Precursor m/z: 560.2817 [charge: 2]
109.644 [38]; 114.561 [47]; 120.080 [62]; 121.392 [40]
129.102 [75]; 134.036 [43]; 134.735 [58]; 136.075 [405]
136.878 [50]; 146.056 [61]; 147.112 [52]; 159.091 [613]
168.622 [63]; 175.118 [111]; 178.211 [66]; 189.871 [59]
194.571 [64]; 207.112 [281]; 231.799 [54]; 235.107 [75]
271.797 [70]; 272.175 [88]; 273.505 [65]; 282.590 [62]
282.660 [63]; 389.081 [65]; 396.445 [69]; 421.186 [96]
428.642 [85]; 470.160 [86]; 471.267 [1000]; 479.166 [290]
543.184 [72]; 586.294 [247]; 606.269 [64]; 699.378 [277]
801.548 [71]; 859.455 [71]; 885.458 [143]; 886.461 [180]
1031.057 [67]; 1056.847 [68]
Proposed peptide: AYWLDPAQR (confidence 0.99)
Error: -1.8 ppm
Matched intensity: 58%
Cleavages seen: 5 of 8
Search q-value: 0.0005
Organism: Flavobacterium johnsoniae
Precursor neutral mass: 1118.549 Da
Order not shown by the fragments: A1-Y2, P6-Q8
Ions assigned: Y immonium = 136.075; W immonium = 159.091; y1 = 175.118; a2 = 207.112; b2 = 235.107; b3 = 421.186; y4 = 471.267; y5 = 586.294; y6 = 699.378; y7 = 885.458

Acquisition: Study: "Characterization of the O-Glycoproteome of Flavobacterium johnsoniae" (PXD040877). organism=Flavobacterium johnsoniae UW101. Sample details: strain: UW101; extract: SDS-PAGE gel bands, trypsin digest. Proteins were cut into peptides with trypsin. Tandem mass spectra were obtained on Orbitrap Fusion Lumos.